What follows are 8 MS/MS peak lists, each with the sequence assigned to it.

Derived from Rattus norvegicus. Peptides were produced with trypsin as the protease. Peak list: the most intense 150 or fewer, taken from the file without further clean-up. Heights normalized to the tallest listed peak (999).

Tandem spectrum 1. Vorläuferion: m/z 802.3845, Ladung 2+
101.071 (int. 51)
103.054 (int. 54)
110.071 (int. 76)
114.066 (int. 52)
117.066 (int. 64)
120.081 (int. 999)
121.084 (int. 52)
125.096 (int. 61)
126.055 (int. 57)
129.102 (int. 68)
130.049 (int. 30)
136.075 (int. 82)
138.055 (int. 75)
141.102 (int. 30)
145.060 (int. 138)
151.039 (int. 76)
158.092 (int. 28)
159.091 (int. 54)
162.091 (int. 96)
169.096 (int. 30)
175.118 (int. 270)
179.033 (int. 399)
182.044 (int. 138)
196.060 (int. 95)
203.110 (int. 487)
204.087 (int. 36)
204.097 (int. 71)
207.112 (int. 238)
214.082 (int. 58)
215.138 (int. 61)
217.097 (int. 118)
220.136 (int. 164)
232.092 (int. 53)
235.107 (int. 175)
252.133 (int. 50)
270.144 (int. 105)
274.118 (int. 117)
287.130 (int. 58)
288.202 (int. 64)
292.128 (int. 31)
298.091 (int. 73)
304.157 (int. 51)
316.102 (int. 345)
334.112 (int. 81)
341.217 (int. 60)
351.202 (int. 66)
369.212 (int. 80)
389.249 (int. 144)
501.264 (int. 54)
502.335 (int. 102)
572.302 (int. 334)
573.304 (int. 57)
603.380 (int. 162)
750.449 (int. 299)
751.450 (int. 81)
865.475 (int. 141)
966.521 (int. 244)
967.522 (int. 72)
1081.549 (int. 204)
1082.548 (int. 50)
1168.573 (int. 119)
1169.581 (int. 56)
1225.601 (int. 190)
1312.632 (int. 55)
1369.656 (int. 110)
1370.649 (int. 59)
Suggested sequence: FSGSGSDTDFTLTIR (very high)
Peak identities: int SG-CO at 117.066, imm(F) at 120.081, imm(F) M+1 at 121.084, int SG at 145.060, y1-NH3+ at 158.092, y1+ at 175.118, a2+ at 207.112, int SGS-H2O at 214.082, int TL at 215.138, b2-H2O+ at 217.097, int SGS at 232.092, b2+ at 235.107, b3-H2O+ at 274.118, y2+ at 288.202, b3+ at 292.128, y3+ at 389.249, y4+ at 502.335, y5+ at 603.380, y6+ at 750.449, y6+ M+1 at 751.450, y7+ at 865.475, y8+ at 966.521, y8+ M+1 at 967.522, y9+ at 1081.549, y9+ M+1 at 1082.548, y10+ at 1168.573, y10+ M+1 at 1169.581, y11+ at 1225.601, y12+ at 1312.632, y13+ at 1369.656, y13+ M+1 at 1370.649

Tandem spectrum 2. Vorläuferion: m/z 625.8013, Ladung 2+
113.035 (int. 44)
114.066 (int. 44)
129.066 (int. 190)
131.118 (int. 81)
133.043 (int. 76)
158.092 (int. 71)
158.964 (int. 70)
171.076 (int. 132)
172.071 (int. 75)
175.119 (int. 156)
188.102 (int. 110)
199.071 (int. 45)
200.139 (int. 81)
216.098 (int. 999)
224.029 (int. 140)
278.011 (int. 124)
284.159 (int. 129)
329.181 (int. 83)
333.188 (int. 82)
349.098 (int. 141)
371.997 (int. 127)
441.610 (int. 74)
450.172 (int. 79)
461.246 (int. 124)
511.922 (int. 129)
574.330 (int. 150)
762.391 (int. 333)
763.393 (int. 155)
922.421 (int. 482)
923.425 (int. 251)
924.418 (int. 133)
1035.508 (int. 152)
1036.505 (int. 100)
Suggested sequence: TNIC[+57.0215]GMIQGTR (very high)
Peak identities: imm(C(cam)) at 133.043, y1-NH3+ at 158.092, y1+ at 175.119, a2+ at 188.102, b2-NH3+ at 199.071, b2+ at 216.098, b3+ at 329.181, y3+ at 333.188, int C[+57.0215]GM at 349.098, y4+ at 461.246, y5+ at 574.330, y7+ at 762.391, y7+ M+1 at 763.393, y8+ at 922.421, y8+ M+1 at 923.425, y9+ at 1035.508, y9+ M+1 at 1036.505

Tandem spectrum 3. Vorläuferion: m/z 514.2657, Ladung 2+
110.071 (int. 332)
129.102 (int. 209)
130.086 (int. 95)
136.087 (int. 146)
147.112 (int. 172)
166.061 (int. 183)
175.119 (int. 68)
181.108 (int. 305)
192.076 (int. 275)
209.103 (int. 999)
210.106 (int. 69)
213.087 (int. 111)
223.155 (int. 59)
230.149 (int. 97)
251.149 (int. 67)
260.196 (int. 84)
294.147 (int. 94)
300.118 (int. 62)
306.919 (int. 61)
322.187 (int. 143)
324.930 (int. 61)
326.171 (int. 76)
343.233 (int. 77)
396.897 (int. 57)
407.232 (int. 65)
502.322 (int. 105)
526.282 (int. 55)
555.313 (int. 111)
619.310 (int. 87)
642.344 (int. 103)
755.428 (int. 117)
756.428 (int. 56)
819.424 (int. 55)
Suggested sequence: AHLSPDLM[+15.9949]K (very high)
Peak identities: imm(H) at 110.071, y1-H2O+ at 129.102, y1-NH3+ at 130.086, y1+ at 147.112, a2+ at 181.108, b2+ at 209.103, b2+ M+1 at 210.106, int PD at 213.087, int HL-CO at 223.155, y2-CH4SO+ at 230.149, int HL at 251.149, y2+ at 294.147, int SPD at 300.118, b3+ at 322.187, int PDL at 326.171, y3-CH4SO+ at 343.233, y3+ at 407.232, y5-CH4SO+ at 555.313, y5+ at 619.310, y6-CH4SO+ at 642.344, y7-CH4SO+ at 755.428, y7-CH4SO+ M+1 at 756.428, y7+ at 819.424

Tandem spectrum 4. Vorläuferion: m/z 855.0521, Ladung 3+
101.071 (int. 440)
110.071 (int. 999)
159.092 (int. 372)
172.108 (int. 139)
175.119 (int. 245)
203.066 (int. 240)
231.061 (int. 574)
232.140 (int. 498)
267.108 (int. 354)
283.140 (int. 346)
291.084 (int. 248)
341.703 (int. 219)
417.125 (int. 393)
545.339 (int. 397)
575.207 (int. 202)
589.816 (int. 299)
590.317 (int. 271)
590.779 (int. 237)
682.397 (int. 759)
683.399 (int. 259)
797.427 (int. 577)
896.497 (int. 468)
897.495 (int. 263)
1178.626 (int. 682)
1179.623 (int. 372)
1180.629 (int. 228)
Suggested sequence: DDADWVHEDSSQPGQVDHTLVGR (high)
Peak identities: imm(Q) at 101.071, imm(H) at 110.071, imm(W) at 159.092, y1+ at 175.119, a2+ at 203.066, b2+ at 231.061, y2+ at 232.140, int HE at 267.108, int QPG at 283.140, y6++ at 341.703, b4+ at 417.125, y5+ at 545.339, y11++ at 589.816, y11++ M+1 at 590.317, y6+ at 682.397, y6+ M+1 at 683.399, y7+ at 797.427, y8+ at 896.497, y8+ M+1 at 897.495, y11+ at 1178.626, y11+ M+1 at 1179.623, y11+ M+2 at 1180.629

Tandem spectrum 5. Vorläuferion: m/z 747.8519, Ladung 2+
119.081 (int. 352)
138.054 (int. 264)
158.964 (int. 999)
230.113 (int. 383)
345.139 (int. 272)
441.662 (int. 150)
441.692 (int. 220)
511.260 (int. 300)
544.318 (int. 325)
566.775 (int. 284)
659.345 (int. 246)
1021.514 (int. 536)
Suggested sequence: TQDEPQHDSGRPK (high)
Peak identities: b2+ at 230.113, b3+ at 345.139, y9++ at 511.260, y5+ at 544.318, y10-H2O++ at 566.775, y6+ at 659.345, y9+ at 1021.514

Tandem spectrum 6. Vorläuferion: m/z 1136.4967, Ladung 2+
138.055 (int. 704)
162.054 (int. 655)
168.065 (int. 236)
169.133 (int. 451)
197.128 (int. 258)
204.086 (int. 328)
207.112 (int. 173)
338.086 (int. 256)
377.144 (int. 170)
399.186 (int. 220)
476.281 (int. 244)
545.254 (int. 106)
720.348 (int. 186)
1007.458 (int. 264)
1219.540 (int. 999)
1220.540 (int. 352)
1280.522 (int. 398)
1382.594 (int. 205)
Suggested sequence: SFPVSDEQYPDATDEDLTSR (high)
Peak identities: a2+ at 207.112, int PVSD at 399.186, y4+ at 476.281, y6+ at 720.348, y9+ at 1007.458, y11+ at 1219.540, y11+ M+1 at 1220.540, y12+ at 1382.594

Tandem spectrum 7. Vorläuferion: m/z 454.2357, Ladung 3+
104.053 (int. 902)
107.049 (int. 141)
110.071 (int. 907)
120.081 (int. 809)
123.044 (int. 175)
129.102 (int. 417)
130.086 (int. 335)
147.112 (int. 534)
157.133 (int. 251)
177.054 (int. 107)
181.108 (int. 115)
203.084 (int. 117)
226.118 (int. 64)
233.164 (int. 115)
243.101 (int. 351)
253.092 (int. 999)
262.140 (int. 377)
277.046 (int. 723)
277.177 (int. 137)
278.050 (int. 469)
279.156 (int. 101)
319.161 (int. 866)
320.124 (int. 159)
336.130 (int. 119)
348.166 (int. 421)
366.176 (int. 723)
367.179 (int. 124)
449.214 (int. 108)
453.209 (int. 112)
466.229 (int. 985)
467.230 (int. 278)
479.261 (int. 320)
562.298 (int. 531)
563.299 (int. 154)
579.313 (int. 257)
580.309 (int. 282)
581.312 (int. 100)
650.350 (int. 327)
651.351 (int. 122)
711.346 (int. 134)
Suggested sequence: HDLLTMAIFGDK (very high)
Peak identities: imm(M) at 104.053, imm(H) at 110.071, imm(F) at 120.081, y1-H2O+ at 129.102, y1-NH3+ at 130.086, y1+ at 147.112, int MA at 203.084, b2+ at 253.092, y2+ at 262.140, y3+ at 319.161, int FGD at 320.124, b3-H2O+ at 348.166, b3+ at 366.176, b3+ M+1 at 367.179, y4+ at 466.229, y4+ M+1 at 467.230, b4+ at 479.261, b5-H2O+ at 562.298, b5-H2O+ M+1 at 563.299, y5+ at 579.313, b5+ at 580.309, b5+ M+1 at 581.312, y6+ at 650.350, y6+ M+1 at 651.351, b6+ at 711.346

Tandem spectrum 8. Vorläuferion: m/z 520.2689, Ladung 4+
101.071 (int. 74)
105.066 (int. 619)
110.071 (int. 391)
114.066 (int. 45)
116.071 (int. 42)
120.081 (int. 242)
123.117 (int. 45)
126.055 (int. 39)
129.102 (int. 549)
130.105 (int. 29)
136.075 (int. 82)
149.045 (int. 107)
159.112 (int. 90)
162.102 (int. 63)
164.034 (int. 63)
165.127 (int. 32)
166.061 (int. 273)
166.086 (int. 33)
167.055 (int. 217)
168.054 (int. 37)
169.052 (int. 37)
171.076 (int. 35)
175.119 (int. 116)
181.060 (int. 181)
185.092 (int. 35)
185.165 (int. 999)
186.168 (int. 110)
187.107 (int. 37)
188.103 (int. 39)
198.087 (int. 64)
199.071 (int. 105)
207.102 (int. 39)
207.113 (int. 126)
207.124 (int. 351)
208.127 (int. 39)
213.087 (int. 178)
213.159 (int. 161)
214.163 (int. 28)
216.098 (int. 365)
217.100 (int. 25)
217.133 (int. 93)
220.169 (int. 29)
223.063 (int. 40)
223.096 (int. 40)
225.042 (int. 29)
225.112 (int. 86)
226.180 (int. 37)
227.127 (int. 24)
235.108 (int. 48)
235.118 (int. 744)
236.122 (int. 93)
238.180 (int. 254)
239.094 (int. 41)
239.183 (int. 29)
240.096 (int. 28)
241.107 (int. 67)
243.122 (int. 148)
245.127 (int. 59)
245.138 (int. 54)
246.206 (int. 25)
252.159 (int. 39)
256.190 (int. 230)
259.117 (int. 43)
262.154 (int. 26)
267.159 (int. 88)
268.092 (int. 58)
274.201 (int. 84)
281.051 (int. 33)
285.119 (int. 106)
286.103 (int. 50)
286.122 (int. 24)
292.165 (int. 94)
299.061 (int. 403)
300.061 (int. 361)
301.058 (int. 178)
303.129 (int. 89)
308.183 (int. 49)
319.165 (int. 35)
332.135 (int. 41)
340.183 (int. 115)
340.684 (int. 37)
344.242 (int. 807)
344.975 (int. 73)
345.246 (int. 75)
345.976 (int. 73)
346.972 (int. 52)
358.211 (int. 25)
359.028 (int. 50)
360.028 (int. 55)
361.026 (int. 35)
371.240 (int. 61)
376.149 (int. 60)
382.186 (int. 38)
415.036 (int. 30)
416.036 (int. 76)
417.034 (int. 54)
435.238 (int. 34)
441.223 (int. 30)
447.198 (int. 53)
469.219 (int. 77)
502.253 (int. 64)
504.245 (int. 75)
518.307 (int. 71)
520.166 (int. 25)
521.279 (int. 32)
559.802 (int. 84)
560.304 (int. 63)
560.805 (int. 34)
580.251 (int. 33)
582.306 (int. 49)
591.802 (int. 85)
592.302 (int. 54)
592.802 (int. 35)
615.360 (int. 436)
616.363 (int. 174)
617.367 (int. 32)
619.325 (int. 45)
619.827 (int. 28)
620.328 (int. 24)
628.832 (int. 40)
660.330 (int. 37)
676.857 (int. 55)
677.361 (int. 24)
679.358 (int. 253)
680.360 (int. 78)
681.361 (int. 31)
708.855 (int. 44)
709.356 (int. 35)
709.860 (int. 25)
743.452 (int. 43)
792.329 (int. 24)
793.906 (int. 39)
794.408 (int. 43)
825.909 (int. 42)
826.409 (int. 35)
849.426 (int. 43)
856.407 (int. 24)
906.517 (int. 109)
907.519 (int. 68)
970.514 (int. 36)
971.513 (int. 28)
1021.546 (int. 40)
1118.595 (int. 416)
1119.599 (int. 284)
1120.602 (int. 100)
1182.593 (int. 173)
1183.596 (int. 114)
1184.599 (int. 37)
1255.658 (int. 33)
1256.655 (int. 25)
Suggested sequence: LVSQSFPHPDYKPFLM[+15.9949]R (very high)
Peak identities: imm(Q) at 101.071, imm(H) at 110.071, imm(F) at 120.081, imm(Y) at 136.075, y1+ at 175.119, a2+ at 185.165, a2+ M+1 at 186.168, b2+ at 213.159, b2+ M+1 at 214.163, int SQS-H2O at 285.119, int SQS-H2O M+1 at 286.122, int SQS at 303.129, y5-CH4SO++ at 308.183, y5++ at 340.183, y5++ M+1 at 340.684, int PFL at 358.211, y3-CH4SO+ at 371.240, int PDY at 376.149, int FPH at 382.186, y3+ at 435.238, int PHPD at 447.198, int SFPH at 469.219, int PDYK at 504.245, y4-CH4SO+ at 518.307, y9-CH4SO++ at 559.802, y9-CH4SO++ M+1 at 560.304, y9-CH4SO++ M+2 at 560.805, y4+ at 582.306, y9++ at 591.802, y9++ M+1 at 592.302, y9++ M+2 at 592.802, y5-CH4SO+ at 615.360, y5-CH4SO+ M+1 at 616.363, y5-CH4SO+ M+2 at 617.367, y10++ at 660.330, y11-CH4SO++ at 676.857, y11-CH4SO++ M+1 at 677.361, y5+ at 679.358, y5+ M+1 at 680.360, y5+ M+2 at 681.361, y11++ at 708.855, y11++ M+1 at 709.356, y11++ M+2 at 709.860, y6-CH4SO+ at 743.452, y13-CH4SO++ at 793.906, y13-CH4SO++ M+1 at 794.408, y13++ at 825.909, y13++ M+1 at 826.409, y7-CH4SO+ at 906.517, y7-CH4SO+ M+1 at 907.519, y7+ at 970.514, y7+ M+1 at 971.513, y8-CH4SO+ at 1021.546, y9-CH4SO+ at 1118.595, y9-CH4SO+ M+1 at 1119.599, y9-CH4SO+ M+2 at 1120.602, y9+ at 1182.593, y9+ M+1 at 1183.596, y9+ M+2 at 1184.599, y10-CH4SO+ at 1255.658, y10-CH4SO+ M+1 at 1256.655